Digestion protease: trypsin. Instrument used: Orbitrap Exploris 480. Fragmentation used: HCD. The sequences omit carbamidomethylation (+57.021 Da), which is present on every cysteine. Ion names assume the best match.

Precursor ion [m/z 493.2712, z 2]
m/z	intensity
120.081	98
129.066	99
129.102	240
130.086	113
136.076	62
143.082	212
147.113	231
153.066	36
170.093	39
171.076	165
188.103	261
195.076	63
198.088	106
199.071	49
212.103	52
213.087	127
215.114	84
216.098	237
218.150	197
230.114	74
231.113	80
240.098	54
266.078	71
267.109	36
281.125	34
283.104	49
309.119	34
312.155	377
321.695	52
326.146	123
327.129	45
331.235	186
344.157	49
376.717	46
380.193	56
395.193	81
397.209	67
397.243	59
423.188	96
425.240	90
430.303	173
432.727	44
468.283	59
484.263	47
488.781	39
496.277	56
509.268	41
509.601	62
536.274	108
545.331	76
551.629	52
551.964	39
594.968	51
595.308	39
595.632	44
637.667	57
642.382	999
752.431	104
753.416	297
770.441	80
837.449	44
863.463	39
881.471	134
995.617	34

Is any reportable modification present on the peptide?
None to report.

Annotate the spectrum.
642.38,y6+
312.16,internal-PDV
753.42,y7-NH3+
188.10,a2+
129.10,y1-H2O+
216.10,b2+
147.11,y1+
218.15,y2+
331.24,y3+
430.30,y4+
213.09,internal-PD
326.15,b3-H2O+
130.09,y1-NH3+
198.09,b2-H2O+
752.43,y7-H2O+
425.24,internal-PDVL
770.44,y7+
545.33,y5+
230.11,internal-TQ
496.28,internal-PDVLA
321.70,y6++
212.10,internal-TQ-H2O
344.16,b3+
199.07,b2-NH3+
484.26,parent-H2O++
376.72,y7-H2O++
327.13,b3-NH3+

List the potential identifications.
NTQPDVLAK
Posterior probability: 99%

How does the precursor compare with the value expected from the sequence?
Using the theoretical m/z of 493.2693, one obtains an error of +3.9 ppm.

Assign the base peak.
The ion y6+ gives the peak at m/z 642.382; it corresponds to the last 6 residues (PDVLAK), charge 1+.

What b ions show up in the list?
b2 and b3.

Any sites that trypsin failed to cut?
No, none.